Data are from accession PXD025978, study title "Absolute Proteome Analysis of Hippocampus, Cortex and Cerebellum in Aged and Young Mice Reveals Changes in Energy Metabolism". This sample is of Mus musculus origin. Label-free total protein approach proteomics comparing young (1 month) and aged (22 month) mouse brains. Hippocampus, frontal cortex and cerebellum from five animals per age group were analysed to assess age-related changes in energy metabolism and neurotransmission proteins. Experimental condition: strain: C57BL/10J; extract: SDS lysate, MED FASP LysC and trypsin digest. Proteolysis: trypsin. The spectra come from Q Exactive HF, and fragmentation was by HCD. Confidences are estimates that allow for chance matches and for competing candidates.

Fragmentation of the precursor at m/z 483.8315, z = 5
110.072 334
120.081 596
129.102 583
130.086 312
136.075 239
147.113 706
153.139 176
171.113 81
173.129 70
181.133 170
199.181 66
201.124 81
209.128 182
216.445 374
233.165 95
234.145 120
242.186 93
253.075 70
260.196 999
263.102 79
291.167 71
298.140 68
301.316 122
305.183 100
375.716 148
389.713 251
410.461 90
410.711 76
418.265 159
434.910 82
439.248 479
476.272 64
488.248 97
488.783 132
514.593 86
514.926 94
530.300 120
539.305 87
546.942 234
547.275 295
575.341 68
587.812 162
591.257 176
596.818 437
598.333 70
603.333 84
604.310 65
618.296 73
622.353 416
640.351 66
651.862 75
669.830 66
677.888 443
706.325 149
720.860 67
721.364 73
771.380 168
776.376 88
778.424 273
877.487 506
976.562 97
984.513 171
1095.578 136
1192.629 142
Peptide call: YPLNCADPTSERWFHGHLSGK, probability 90%
Calculated mass: 2414.1226 Da | Matched intensity: 35% | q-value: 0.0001 | Protein: Tyrosine-protein phosphatase non-receptor type 11 (Ptpn11, P35235) | Residues: 100-120 | Protein's organism: Mus musculus
Peak assignments: y_1+ at 147.11; y_3+ at 291.17; y_6+ at 598.33; y_12++ at 720.86; y_13++ at 771.38; y_13+++ at 514.59; y_14+++ at 546.94; b_4+ at 488.25; b_5+ at 591.26; y_1-H2O+ at 129.10; y_1-NH3+ at 130.09; y_10-NH3++ at 604.31; imm(H) at 110.07; imm(F) at 120.08; imm(Y) at 136.08; y_13+++ isotope at 514.93; y_14+++ isotope at 547.28; y_12++ isotope at 721.36